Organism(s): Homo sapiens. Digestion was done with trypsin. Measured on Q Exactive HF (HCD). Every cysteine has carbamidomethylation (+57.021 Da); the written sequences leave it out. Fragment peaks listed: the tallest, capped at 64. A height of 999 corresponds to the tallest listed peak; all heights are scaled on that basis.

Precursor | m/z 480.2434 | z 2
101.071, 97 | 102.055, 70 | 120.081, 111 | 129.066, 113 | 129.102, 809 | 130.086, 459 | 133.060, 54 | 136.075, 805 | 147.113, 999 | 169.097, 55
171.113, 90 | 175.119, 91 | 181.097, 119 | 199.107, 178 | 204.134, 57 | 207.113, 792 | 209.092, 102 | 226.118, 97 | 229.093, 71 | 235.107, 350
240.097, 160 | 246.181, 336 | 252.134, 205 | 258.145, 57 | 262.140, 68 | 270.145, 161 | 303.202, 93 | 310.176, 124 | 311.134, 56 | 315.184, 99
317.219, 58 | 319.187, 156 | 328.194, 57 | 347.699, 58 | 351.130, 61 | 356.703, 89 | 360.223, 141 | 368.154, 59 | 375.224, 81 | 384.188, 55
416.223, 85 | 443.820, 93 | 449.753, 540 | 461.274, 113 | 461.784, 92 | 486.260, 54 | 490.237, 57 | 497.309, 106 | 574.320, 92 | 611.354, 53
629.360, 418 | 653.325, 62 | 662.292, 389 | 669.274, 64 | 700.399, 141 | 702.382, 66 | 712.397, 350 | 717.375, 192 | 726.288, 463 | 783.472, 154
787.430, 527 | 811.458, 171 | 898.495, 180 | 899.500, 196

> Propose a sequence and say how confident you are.
EQQAQVEK [0.95]

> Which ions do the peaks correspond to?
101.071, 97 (Imm-Q) | 102.055, 70 (a1) | 120.081, 111 (unknown) | 129.066, 113 (unknown) | 129.102, 809 (y1-H2O) | 130.086, 459 (y1-NH3) | 133.060, 54 (unknown) | 136.075, 805 (unknown) | 147.113, 999 (y1) | 169.097, 55 (unknown)
171.113, 90 (unknown) | 175.119, 91 (unknown) | 181.097, 119 (unknown) | 199.107, 178 (unknown) | 204.134, 57 (unknown) | 207.113, 792 (unknown) | 209.092, 102 (unknown) | 226.118, 97 (unknown) | 229.093, 71 (unknown) | 235.107, 350 (unknown)
240.097, 160 (b2-H2O) | 246.181, 336 (unknown) | 252.134, 205 (unknown) | 258.145, 57 (y2-H2O) | 262.140, 68 (unknown) | 270.145, 161 (unknown) | 303.202, 93 (unknown) | 310.176, 124 (unknown) | 311.134, 56 (unknown) | 315.184, 99 (unknown)
317.219, 58 (unknown) | 319.187, 156 (unknown) | 328.194, 57 (unknown) | 347.699, 58 (unknown) | 351.130, 61 (unknown) | 356.703, 89 (unknown) | 360.223, 141 (unknown) | 368.154, 59 (b3-H2O) | 375.224, 81 (y3) | 384.188, 55 (unknown)
416.223, 85 (unknown) | 443.820, 93 (unknown) | 449.753, 540 (unknown) | 461.274, 113 (unknown) | 461.784, 92 (unknown) | 486.260, 54 (y4-NH3) | 490.237, 57 (unknown) | 497.309, 106 (unknown) | 574.320, 92 (y5) | 611.354, 53 (unknown)
629.360, 418 (unknown) | 653.325, 62 (unknown) | 662.292, 389 (unknown) | 669.274, 64 (unknown) | 700.399, 141 (unknown) | 702.382, 66 (y6) | 712.397, 350 (unknown) | 717.375, 192 (unknown) | 726.288, 463 (unknown) | 783.472, 154 (unknown)
787.430, 527 (unknown) | 811.458, 171 (unknown) | 898.495, 180 (unknown) | 899.500, 196 (unknown)

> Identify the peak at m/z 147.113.
Ion: y1. m/z: 147.113. Corresponds to the last residue (K), charge 1+.

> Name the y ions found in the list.
y1, y3, y5 and y6.

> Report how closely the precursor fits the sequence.
The calculated m/z equals 480.2433; accordingly, the error equals +0.3 ppm.

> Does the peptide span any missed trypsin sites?
None were missed.